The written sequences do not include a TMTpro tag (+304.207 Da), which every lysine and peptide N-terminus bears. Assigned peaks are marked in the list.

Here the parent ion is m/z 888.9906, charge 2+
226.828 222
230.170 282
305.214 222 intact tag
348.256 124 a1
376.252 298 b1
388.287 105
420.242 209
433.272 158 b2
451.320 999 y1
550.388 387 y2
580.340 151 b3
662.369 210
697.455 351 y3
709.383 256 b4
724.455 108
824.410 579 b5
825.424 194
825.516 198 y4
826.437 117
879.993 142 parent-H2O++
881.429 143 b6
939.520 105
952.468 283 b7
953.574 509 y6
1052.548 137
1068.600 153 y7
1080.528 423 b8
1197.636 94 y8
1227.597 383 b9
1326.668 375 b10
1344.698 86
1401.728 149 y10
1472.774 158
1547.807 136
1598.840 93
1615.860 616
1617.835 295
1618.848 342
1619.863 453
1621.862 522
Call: AGFEN(deam)GAQFVK - 0.99
Formula: C69[13C]14H127N15[15N]4O23 | Explained intensity: 59% | Protein's organism: Bdellovibrio bacteriovorus

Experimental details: Digestion: trypsin. The mass spectrometer used for acquisition was Orbitrap Fusion Lumos.